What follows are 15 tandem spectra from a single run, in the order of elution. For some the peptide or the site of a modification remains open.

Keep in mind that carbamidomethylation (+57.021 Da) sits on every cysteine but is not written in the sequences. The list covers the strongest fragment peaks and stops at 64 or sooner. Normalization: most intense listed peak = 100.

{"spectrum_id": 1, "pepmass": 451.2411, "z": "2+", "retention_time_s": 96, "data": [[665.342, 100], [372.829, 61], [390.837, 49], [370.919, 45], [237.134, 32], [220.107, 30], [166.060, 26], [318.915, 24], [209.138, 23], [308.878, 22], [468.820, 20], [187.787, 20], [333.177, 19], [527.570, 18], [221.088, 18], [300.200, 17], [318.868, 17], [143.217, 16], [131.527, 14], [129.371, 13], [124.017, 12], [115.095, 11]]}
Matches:
1) VHPQQHR (prob. 35%)
Assignments: a2 (209.138), b2 (237.134), y5++ (333.177), y5 (665.342)

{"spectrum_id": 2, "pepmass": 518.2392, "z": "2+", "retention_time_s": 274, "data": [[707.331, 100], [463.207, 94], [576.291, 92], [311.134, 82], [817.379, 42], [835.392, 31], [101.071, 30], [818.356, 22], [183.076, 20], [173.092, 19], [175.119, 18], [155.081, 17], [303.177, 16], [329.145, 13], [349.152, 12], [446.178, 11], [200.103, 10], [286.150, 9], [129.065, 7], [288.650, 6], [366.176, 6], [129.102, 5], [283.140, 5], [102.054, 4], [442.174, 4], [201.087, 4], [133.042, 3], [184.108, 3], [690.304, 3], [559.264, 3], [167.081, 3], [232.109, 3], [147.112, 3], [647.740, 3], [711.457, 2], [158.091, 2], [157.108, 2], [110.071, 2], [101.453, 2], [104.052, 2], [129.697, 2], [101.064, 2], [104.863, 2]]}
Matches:
1) EAQMLCQR (prob. 99%)
Cleavages seen: 6 of 7
Stretches of unproven order: E1-A2
Assignments: immonium Q (101.071), a1 (102.054), immonium M (104.052), immonium C(cam) (133.042), y1-H2O (157.108), y1-NH3 (158.091), a2 (173.092), y1 (175.119), b2-H2O (183.076), int(AQ) (200.103), b2 (201.087), y2-NH3 (286.150), y4++ (288.650), y2 (303.177), b3-H2O (311.134), b3 (329.145), b4-H2O (442.174), y3-NH3 (446.178), y3 (463.207), y4-NH3 (559.264), y4 (576.291), y5-NH3 (690.304), y5 (707.331), y6-NH3 (818.356), y6 (835.392)

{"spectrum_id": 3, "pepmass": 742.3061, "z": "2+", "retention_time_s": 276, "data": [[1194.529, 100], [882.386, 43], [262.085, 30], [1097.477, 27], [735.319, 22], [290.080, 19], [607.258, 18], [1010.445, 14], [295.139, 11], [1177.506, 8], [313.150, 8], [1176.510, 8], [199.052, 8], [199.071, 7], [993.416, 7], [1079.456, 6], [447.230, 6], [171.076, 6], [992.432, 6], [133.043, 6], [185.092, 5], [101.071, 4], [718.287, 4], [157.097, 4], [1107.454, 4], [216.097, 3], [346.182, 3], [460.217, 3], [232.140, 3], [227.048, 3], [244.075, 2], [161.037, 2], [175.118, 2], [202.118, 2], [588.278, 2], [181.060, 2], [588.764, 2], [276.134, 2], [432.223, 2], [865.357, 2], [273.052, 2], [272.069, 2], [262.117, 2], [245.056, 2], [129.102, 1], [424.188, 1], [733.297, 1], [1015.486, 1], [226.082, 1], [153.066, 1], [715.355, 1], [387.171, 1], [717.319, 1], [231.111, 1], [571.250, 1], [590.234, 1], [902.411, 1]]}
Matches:
1) CEPSQFQCTNGR (prob. 99%)
Cleavages seen: 10 of 11
Stretches of unproven order: C1-E2
Assignments: immonium Q (101.071), a1 (133.043), int(PS-CO) (157.097), y1 (175.118), int(PS) (185.092), int(SQ) (216.097), y2 (232.140), a2 (262.085), b2-H2O (272.069), int(QF) (276.134), b2 (290.080), int(PSQ-H2O) (295.139), int(PSQ) (313.150), y3 (346.182), y4 (447.230), int(PSQF) (460.217), int(PSQFQ) (588.278), y10-H2O++ (588.764), y5-NH3 (590.234), y5 (607.258), y6-NH3 (718.287), prec-H2O++ (733.297), y6 (735.319), y7-NH3 (865.357), y7 (882.386), y8-H2O (992.432), y8-NH3 (993.416), y8 (1010.445), y9-H2O (1079.456), y9 (1097.477), y10-H2O (1176.510), y10-NH3 (1177.506), y10 (1194.529)

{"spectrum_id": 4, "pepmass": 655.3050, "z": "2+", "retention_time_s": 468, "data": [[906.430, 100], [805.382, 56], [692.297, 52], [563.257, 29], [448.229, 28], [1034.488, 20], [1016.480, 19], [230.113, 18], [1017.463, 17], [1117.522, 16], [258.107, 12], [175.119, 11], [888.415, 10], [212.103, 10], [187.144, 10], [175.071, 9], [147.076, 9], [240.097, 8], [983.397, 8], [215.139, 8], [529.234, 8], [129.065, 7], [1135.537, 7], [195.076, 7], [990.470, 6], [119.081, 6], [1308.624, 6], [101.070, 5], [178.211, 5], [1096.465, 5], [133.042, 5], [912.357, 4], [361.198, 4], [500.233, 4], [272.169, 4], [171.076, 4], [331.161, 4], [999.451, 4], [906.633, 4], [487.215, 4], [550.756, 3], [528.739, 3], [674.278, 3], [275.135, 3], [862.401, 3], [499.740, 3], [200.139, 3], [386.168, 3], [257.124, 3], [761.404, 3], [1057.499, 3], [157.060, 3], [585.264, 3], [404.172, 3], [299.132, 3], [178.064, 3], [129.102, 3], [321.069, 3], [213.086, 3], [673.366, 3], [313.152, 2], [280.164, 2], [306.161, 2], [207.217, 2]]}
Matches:
1) SSTQTLEDSWR (prob. 99%)
Cleavages seen: 9 of 10
Stretches of unproven order: none
Assignments: immonium Q (101.070), a2 (147.076), b2-H2O (157.060), b2 (175.071), y1 (175.119), int(TL-CO) (187.144), int(TQ-H2O) (212.103), int(TL) (215.139), int(TQ) (230.113), b3-H2O (258.107), int(TQT-H2O) (313.152), int(TQT) (331.161), y2 (361.198), b4-H2O (386.168), b4 (404.172), y3 (448.229), b5-H2O (487.215), y4 (563.257), y5 (692.297), y6 (805.382), y7-H2O (888.415), y7 (906.430), y8-H2O (1016.480), y8-NH3 (1017.463), y8 (1034.488), y9-H2O (1117.522), y9 (1135.537)

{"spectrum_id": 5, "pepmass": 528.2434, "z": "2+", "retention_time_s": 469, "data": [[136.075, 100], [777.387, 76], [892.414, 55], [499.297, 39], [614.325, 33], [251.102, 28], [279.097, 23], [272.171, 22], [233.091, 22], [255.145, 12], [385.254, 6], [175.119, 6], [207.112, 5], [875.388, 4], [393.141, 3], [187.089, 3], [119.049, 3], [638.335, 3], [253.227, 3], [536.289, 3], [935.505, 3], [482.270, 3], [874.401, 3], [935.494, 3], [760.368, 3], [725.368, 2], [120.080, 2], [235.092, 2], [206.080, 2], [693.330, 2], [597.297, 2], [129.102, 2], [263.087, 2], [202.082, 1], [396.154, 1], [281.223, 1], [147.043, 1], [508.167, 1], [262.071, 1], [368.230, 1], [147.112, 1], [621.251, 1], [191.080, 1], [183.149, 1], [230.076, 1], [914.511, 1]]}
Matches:
1) YDYDNLPR (prob. 99%)
Cleavages seen: 7 of 7
Stretches of unproven order: none
Assignments: immonium Y (136.075), y1 (175.119), int(DN-CO) (202.082), int(DN) (230.076), a2 (251.102), y2-NH3 (255.145), y2 (272.171), b2 (279.097), y3-NH3 (368.230), y3 (385.254), int(YDN) (393.141), y4-NH3 (482.270), y4 (499.297), int(DYDN) (508.167), y5-NH3 (597.297), y5 (614.325), y6-NH3 (760.368), y6 (777.387), y7-H2O (874.401), y7-NH3 (875.388), y7 (892.414)

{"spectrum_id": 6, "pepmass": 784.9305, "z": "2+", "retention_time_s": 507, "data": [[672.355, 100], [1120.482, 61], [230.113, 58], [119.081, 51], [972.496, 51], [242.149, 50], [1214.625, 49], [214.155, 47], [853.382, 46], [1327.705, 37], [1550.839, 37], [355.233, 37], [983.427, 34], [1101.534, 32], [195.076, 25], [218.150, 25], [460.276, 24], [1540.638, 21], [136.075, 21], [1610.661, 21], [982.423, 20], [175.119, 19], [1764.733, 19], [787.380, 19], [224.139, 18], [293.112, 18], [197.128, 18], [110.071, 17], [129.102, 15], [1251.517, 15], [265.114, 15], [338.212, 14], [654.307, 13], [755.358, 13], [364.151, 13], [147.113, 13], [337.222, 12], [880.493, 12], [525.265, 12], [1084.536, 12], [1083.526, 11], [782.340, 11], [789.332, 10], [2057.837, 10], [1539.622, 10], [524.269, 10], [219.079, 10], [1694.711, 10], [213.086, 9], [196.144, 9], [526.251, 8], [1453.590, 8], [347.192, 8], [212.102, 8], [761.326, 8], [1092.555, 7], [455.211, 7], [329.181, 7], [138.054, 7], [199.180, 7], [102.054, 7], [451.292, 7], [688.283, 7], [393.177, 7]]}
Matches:
1) QLILEGKDPDLEAK (prob. 99%)
Cleavages seen: 10 of 13
Stretches of unproven order: Q1-L2, G6-K7, P9-D10
Assignments: immonium E (102.054), y1-H2O (129.102), y1 (147.113), int(DP) (213.086), a2 (214.155), y2 (218.150), b2-H2O (224.139), b2 (242.149), y3-H2O (329.181), b3-H2O (337.222), y3 (347.192), b3 (355.233), b4-NH3 (451.292), int(PDLE) (455.211), y4 (460.276), int(PDLEA) (526.251), y6 (672.355), y7 (787.380), y9 (972.496), y10-H2O (1083.526), y10-H2O isotope (1084.536), b10-NH3 (1092.555), y10 (1101.534), y11 (1214.625), y12 (1327.705)

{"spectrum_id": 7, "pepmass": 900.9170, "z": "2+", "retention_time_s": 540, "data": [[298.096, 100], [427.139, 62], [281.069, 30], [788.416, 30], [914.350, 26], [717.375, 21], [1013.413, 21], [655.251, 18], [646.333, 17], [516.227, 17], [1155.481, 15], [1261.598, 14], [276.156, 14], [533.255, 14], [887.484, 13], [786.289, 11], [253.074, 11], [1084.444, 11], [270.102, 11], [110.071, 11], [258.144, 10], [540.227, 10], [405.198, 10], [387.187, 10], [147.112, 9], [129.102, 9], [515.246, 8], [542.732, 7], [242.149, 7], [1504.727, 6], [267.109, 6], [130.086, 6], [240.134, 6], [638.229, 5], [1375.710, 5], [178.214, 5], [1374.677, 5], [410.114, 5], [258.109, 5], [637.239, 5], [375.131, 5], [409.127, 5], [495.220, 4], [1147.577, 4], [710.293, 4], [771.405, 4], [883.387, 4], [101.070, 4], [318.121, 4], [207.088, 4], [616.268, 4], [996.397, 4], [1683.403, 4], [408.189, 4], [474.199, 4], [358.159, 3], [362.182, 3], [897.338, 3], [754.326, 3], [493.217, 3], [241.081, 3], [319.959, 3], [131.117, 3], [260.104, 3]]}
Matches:
1) CHELDMQVAALQEEK (prob. 99%)
Cleavages seen: 13 of 14
Stretches of unproven order: C1-H2
Assignments: immonium Q (101.070), immonium H (110.071), y1-H2O (129.102), y1-NH3 (130.086), y1 (147.112), int(LQ) (242.149), int(QE) (258.109), y2-H2O (258.144), int(MQ) (260.104), int(HE) (267.109), a2 (270.102), y2 (276.156), b2 (298.096), int(ELD) (358.159), int(DMQ) (375.131), y3-H2O (387.187), y3 (405.198), b3-H2O (409.127), b3 (427.139), int(DMQV) (474.199), int(HELD) (495.220), y4-H2O (515.246), y4-NH3 (516.227), y4 (533.255), b4 (540.227), b9++ (542.732), b5-H2O (637.239), y5 (646.333), b5 (655.251), y6 (717.375), b13-H2O++ (754.326), b6 (786.289), y7 (788.416), y8 (887.484), b7-NH3 (897.338), b7 (914.350), b8-NH3 (996.397), b8 (1013.413), b9 (1084.444), b10 (1155.481), y11 (1261.598), y12 (1374.677)

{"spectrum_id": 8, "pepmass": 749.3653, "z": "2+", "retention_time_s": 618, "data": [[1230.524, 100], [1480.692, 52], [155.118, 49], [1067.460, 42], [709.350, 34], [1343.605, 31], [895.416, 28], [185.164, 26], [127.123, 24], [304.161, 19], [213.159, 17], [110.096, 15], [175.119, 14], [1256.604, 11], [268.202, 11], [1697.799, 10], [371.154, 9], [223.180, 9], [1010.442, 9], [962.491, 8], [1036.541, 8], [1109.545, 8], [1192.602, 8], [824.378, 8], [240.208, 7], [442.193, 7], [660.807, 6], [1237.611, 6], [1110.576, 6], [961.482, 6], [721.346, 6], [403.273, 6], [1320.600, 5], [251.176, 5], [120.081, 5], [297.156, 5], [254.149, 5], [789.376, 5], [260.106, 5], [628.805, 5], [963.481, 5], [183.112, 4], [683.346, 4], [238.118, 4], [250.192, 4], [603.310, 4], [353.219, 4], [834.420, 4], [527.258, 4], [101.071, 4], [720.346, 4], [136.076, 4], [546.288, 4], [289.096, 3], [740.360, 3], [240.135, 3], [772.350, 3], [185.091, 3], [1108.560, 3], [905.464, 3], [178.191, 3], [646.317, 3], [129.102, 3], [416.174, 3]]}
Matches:
1) KLYGDPDYLEER (prob. 90%)
Cleavages seen: 5 of 11
Stretches of unproven order: K1-P6, L9-E10
Assignments: immonium Y (136.076), y1 (175.119), y2 (304.161), y3-NH3 (416.174), y4 (546.288), y5 (709.350), prec-H2O++ (740.360), b7-NH3 (772.350), b7 (789.376), y6 (824.378)

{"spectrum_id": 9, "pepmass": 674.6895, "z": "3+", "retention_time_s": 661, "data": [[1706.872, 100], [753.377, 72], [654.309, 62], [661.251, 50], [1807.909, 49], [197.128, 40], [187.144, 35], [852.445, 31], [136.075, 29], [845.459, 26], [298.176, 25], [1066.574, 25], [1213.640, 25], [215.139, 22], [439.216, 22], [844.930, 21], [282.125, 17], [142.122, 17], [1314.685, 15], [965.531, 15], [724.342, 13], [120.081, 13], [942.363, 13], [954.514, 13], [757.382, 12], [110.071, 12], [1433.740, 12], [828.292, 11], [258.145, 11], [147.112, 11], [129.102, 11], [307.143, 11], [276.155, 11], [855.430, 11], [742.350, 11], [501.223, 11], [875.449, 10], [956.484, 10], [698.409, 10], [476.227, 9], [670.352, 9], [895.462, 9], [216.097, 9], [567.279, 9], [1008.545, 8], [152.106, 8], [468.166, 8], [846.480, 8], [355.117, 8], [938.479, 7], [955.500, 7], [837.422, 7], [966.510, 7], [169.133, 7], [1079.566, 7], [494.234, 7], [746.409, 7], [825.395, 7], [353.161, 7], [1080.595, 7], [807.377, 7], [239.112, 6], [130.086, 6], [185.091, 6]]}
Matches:
1) LTTPGTHTFTLVVSQYEK (prob. 99%)
Cleavages seen: 13 of 17
Stretches of unproven order: L1-T2, P4-H7
Assignments: immonium H (110.071), immonium F (120.081), y1-H2O (129.102), y1-NH3 (130.086), immonium Y (136.075), y1 (147.112), a2 (187.144), b2-H2O (197.128), b2 (215.139), int(SQ) (216.097), int(TH) (239.112), y2-H2O (258.145), y2 (276.155), b3-H2O (298.176), y3 (439.216), int(PGTHT) (494.234), y4 (567.279), y5 (654.309), y6 (753.377), y15-H2O++ (844.930), y7 (852.445), y16-H2O++ (895.462), b17++ (938.479), b9 (956.484), y8 (965.531), y9 (1066.574), y10 (1213.640), y11 (1314.685), y12-H2O (1433.740), y15 (1706.872), y16 (1807.909)

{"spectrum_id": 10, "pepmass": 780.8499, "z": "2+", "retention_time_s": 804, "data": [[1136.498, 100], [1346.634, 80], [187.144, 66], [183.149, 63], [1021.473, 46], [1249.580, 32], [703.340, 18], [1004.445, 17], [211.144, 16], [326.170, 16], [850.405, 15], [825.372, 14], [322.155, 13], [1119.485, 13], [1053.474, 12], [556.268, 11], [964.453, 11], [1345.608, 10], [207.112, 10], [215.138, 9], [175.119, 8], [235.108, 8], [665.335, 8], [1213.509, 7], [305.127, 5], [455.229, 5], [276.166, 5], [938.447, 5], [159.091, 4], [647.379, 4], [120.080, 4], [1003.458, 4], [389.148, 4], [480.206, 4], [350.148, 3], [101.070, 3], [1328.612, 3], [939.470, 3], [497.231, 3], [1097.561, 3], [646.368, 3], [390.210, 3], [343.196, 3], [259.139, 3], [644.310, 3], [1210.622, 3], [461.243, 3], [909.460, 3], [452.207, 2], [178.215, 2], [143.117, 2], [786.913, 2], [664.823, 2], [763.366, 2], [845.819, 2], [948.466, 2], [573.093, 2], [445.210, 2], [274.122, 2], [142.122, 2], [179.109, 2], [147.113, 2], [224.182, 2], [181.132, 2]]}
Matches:
1) SFLCDLCGFAGGTR (prob. 90%)
Cleavages seen: 10 of 13
Stretches of unproven order: S1-F2, G8-F9
Assignments: immonium F (120.080), y1 (175.119), a2 (207.112), b2 (235.108), y2-NH3 (259.139), y2 (276.166), y4 (390.210), y5 (461.243), y7 (665.335), y8 (825.372), y9 (938.447), y10 (1053.474), y11 (1213.509)

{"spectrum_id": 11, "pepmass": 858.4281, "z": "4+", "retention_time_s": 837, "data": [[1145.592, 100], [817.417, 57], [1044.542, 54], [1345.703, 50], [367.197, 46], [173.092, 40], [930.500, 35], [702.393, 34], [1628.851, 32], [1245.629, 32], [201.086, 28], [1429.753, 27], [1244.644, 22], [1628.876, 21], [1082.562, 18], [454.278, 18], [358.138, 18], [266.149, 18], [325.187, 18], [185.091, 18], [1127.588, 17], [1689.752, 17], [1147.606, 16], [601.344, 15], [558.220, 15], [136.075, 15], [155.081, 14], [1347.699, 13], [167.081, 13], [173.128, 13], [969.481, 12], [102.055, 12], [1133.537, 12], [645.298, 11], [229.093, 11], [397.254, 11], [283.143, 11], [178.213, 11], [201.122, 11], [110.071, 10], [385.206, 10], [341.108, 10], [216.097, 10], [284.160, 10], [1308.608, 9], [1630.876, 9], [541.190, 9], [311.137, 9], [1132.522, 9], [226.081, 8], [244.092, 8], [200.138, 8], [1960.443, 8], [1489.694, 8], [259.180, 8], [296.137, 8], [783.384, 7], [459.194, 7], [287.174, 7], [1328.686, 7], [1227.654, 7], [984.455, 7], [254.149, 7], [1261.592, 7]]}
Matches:
1) AENNEYSVTGHYPLNLPSVTVTNLDTFGHLK (prob. 90%)
Cleavages seen: 14 of 30
Stretches of unproven order: A1-E2, N3-E5, Y6-N15, P17-V19, H29-K31
Assignments: immonium E (102.055), immonium H (110.071), immonium Y (136.075), int(PS-H2O) (167.081), a2 (173.092), int(PS) (185.091), b2 (201.086), y5+++ (201.122), int(TN) (216.097), int(EN-H2O) (226.081), int(NN) (229.093), int(EN) (244.092), int(PSV-H2O) (266.149), int(PSV) (284.160), int(TGH) (296.137), int(PLN) (325.187), int(ENN) (358.138), int(PSVT) (385.206), y3 (397.254), y4 (454.278), int(TGHY) (459.194), b5-NH3 (541.190), b5 (558.220), y5 (601.344), y6 (702.393), y7 (817.417), y8 (930.500), y9 (1044.542), y10-H2O (1127.588), y10 (1145.592), y11 (1244.644), y12-NH3 (1328.686), y12 (1345.703), y15 (1628.876), b15 (1689.752)

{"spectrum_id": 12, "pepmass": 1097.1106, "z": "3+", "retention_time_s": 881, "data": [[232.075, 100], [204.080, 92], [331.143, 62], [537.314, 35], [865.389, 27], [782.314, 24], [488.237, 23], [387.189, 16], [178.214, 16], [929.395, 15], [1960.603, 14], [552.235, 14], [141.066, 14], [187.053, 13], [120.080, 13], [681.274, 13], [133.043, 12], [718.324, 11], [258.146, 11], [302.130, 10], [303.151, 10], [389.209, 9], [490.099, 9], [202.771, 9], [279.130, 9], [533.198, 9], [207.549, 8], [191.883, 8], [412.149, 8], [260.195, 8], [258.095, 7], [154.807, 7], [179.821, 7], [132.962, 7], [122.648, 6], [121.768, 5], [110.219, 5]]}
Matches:
1) CAVSDVEM[Oxidation]QEHYDEFFEEVFTEM[Oxidation]EEK (prob. 90%)
Cleavages seen: 7 of 25
Stretches of unproven order: C1-A2, S4-D5, V6-V19, M23-K26
Assignments: immonium F (120.080), a1 (133.043), a2 (204.080), b2 (232.075), y2-H2O (258.146), a3 (303.151), b3 (331.143), y3-H2O (387.189), y4-CH4SO (488.237), b5 (533.198), y4 (552.235), y5 (681.274), y6-CH4SO (718.324), y6 (782.314), y7-CH4SO (865.389), y7 (929.395)

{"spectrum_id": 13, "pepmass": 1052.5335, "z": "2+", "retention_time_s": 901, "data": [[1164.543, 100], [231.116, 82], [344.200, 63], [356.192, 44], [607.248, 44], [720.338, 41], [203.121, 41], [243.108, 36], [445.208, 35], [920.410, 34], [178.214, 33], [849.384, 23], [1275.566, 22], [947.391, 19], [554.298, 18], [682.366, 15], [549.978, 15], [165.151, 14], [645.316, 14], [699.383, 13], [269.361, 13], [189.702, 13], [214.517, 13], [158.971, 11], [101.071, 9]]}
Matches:
1) MVIINQLQPFAEICNDAK (prob. 90%)
Cleavages seen: 8 of 17
Stretches of unproven order: M1-V2, I4-Q6, L7-Q8, P9-F10, C14-K18
Assignments: immonium Q (101.071), a2 (203.121), b2 (231.116), int(NQ) (243.108), b3 (344.200), int(INQ) (356.192), int(PFAE) (445.208), b5-NH3 (554.298), y5 (607.248), b6-NH3 (682.366), b6 (699.383), y6 (720.338), y7 (849.384), y8 (920.410), y10 (1164.543), y11-NH3 (1275.566)

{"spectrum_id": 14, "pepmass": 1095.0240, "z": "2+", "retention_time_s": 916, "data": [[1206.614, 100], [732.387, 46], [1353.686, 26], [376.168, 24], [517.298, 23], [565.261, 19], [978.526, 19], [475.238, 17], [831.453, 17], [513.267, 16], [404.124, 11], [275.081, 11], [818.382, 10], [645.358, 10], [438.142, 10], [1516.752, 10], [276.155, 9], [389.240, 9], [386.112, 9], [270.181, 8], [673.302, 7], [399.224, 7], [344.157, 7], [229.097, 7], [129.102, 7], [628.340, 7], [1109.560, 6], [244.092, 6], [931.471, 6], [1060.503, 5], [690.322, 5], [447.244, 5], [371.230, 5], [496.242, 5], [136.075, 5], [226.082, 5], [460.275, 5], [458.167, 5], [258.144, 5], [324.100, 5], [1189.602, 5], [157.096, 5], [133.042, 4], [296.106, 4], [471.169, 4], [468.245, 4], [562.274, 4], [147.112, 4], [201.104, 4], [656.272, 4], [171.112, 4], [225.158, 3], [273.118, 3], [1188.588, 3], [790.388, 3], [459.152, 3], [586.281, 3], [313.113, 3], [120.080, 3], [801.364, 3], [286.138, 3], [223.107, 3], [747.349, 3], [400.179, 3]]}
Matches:
1) LGVENCYFPMFVSQGALEK (prob. 99%)
Cleavages seen: 17 of 18
Stretches of unproven order: L1-G2
Assignments: immonium F (120.080), y1-H2O (129.102), immonium C(cam) (133.042), immonium Y (136.075), y1 (147.112), int(GV) (157.096), b2 (171.112), int(EN-H2O) (226.082), int(EN) (244.092), y2-H2O (258.144), b3 (270.181), int(SQG) (273.118), int(NC) (275.081), y2 (276.155), int(GVE) (286.138), int(CY-CO) (296.106), int(CY) (324.100), int(SQGA) (344.157), y3-H2O (371.230), int(FPM) (376.168), int(ENC-H2O) (386.112), y3 (389.240), b4 (399.224), int(GVEN) (400.179), int(ENC) (404.124), int(NCY) (438.142), y4 (460.275), int(CYF) (471.169), int(PMFV) (475.238), b5-NH3 (496.242), b5 (513.267), y5 (517.298), y6 (645.358), b6-NH3 (656.272), b6 (673.302), int(PMFVSQ) (690.322), y7 (732.387), y8 (831.453), y9 (978.526), y10 (1109.560), y11-NH3 (1189.602), y11 (1206.614), y12 (1353.686), y13 (1516.752)

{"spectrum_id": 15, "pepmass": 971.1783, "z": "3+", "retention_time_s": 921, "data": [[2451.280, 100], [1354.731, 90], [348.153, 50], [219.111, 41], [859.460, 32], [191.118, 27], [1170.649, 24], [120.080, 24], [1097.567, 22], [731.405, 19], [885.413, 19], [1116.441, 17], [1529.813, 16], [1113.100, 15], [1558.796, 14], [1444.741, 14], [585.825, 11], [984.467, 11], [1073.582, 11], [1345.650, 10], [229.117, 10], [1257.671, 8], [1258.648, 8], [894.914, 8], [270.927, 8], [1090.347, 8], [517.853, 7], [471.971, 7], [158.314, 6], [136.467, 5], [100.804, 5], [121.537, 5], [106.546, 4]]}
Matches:
1) FAELPEFRPEEVLPSPTLQSLATSPR (prob. 90%)
Cleavages seen: 11 of 25
Stretches of unproven order: F1-A2, P5-E6, F7-E11, V12-L13, T17-L18, S20-R26
Assignments: immonium F (120.080), a2 (191.118), b2 (219.111), int(EV) (229.117), b3 (348.153), y11++ (585.825), y7 (731.405), y8 (859.460), y10 (1073.582), y20++ (1113.100), y11 (1170.649), y12 (1257.671), b11 (1345.650), y13 (1354.731), y22 (2451.280)

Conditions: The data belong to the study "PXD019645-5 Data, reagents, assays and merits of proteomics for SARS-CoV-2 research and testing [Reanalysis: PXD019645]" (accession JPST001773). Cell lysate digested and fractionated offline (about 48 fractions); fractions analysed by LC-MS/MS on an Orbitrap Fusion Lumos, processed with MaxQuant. The enzyme used for digestion was trypsin. MS used: Orbitrap Fusion Lumos.